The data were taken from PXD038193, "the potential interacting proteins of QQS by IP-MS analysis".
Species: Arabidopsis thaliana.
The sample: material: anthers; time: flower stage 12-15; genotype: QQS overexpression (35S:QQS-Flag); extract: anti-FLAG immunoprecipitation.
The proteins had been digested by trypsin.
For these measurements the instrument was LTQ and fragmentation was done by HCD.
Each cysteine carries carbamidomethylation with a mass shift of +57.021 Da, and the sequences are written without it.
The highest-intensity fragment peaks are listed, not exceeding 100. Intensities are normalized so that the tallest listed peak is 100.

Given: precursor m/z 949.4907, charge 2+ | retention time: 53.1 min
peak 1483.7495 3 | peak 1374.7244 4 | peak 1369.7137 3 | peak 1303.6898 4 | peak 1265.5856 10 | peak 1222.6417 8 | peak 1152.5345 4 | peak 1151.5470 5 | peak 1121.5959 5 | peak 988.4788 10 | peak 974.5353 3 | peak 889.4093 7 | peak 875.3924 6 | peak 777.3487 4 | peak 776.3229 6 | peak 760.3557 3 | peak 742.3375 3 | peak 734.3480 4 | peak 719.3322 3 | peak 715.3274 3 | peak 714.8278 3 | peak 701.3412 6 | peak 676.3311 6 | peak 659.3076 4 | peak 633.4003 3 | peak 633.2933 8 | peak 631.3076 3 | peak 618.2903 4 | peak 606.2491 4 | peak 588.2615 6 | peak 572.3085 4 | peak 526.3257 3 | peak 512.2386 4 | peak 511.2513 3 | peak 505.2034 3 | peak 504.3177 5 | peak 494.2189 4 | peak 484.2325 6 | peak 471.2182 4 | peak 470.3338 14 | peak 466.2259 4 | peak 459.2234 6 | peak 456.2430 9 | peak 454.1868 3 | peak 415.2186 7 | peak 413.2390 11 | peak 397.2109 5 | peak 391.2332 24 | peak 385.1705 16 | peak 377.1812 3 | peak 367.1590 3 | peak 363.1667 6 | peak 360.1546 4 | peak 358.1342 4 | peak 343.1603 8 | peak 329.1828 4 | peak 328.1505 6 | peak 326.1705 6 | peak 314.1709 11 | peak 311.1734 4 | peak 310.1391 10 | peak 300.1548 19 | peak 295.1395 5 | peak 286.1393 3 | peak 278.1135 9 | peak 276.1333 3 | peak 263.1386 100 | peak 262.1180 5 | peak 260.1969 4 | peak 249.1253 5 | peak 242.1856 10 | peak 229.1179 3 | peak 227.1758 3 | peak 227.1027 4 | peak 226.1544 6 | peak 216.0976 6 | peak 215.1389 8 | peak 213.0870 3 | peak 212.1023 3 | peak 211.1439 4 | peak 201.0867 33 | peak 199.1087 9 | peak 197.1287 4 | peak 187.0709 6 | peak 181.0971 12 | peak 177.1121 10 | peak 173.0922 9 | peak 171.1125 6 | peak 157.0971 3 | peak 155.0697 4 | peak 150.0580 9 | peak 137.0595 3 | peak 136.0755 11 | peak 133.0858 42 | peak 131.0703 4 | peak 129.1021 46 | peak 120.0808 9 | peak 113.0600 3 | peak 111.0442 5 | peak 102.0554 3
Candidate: AELTNFTFQNDILKPF, probability 99%
Modified residues: none
Elemental formula: C89H132N20O26
Bonds covered: 10 of 15
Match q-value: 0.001
Explained peaks:
102.06 → imm. E
120.08 → imm. F
173.09 → a2
201.09 → b2
263.14 → y2
311.17 → internal-LTN-H2O
314.17 → b3
329.18 → internal-LTN
343.16 → internal-NDI
358.13 → internal-QND
363.17 → internal-TNF
377.18 → internal-TFQ
391.23 → y3
397.21 → b4-H2O
415.22 → b4
456.24 → internal-NDIL
471.22 → internal-QNDI
504.32 → y4
505.20 → internal-FQND
511.25 → b5-H2O
512.24 → b5-NH3
659.31 → b6-NH3
676.33 → b6
760.36 → b7-NH3
974.54 → y8
1121.60 → y9
1222.64 → y10
1369.71 → y11
1483.75 → y12